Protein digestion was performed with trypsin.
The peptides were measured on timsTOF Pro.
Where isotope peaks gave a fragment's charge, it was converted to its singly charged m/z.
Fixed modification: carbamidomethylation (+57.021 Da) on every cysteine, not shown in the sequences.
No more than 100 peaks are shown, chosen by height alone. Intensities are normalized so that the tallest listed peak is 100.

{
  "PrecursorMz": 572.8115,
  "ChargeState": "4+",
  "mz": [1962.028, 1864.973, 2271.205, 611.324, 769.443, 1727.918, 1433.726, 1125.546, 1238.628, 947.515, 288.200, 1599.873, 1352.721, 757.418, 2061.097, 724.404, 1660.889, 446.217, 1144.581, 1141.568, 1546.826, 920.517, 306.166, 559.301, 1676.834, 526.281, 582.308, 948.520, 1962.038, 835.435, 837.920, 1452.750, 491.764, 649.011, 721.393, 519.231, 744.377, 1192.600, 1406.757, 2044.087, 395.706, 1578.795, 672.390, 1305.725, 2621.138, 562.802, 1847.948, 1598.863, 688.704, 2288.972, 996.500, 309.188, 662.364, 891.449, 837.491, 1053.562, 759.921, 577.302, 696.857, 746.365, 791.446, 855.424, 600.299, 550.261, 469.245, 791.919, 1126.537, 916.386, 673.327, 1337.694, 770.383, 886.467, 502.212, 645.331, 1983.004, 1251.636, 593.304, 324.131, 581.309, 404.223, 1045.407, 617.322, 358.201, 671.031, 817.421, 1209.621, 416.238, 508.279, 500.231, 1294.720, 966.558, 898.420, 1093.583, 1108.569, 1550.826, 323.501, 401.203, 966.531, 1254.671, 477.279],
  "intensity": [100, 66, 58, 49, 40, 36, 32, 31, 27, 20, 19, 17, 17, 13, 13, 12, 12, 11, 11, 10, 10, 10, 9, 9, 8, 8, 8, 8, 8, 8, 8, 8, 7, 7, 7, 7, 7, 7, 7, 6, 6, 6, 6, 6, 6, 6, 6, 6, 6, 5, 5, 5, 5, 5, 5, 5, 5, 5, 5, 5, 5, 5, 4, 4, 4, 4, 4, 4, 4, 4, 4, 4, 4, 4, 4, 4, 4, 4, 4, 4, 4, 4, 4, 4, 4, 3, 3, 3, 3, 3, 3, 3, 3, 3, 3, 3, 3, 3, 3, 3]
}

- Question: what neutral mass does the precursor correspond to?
  That works out to 2287.217 Da: (m/z − 1.00728) × 4.

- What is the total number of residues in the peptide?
  19 residues.

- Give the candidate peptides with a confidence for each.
  QVVPHEHRPEIELLHADLR (confidence 99%)

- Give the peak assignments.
  288.200 is y2+, 306.166 is y5++, 309.188 is b3-H2O+, 324.131 is int(HAD), 582.308 is int(PEIEL), 593.304 is y5-H2O+, 611.324 is y5+, 673.327 is b6-NH3+, 724.404 is y6+, 837.491 is y7+, 966.531 is y8+, 1192.600 is b10-NH3+, 1209.621 is b10+, 1305.725 is y11+, 1433.726 is b12-H2O+, 1546.826 is b13-H2O+, 1598.863 is y13+, 1660.889 is b14-NH3+, 1727.918 is y14+, 1847.948 is y15-NH3+, 1864.973 is y15+, 1962.028 is y16+, 1983.004 is b17-H2O+, 2044.087 is y17-NH3+, 2061.097 is y17+

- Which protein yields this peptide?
  Laminin subunit alpha-5 (Lama5, Q61001), residues 1666 to 1684.